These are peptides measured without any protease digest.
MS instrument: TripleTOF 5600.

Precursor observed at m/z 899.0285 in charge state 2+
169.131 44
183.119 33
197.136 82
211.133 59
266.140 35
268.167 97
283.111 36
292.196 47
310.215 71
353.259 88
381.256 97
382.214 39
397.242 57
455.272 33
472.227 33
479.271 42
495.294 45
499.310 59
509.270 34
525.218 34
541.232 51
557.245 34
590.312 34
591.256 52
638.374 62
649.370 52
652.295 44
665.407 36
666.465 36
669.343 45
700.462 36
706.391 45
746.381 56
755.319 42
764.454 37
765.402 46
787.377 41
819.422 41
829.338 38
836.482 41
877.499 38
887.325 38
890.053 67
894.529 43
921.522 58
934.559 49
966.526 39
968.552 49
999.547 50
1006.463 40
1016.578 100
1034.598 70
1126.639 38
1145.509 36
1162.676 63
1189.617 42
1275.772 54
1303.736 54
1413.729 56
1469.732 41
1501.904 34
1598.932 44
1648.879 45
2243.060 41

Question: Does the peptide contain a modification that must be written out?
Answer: None.

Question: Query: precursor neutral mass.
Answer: With 1.00728 as the proton mass, (m/z − 1.00728) × 2 = 1796.042 Da.

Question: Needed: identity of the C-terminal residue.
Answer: Tyrosine, symbol Y.

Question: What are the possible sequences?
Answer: LPVAINGNGPTKILLNY
Estimated probability: 0.98
Alternatives: none in contention

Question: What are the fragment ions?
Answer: {"1016.578": "b11-H2O", "381.256": "b4", "268.167": "int(PVA)", "353.259": "a4", "310.215": "b3", "1034.598": "b11", "890.053": "precursor-H2O^2+", "1162.676": "b12", "638.374": "b13^2+", "1303.736": "y12", "1275.772": "b13", "292.196": "b3-H2O", "495.294": "int(PVAIN)", "1598.932": "b16-NH3", "836.482": "b9", "819.422": "b9-NH3", "665.407": "b7", "666.465": "int(PTKILL)", "1501.904": "b15"}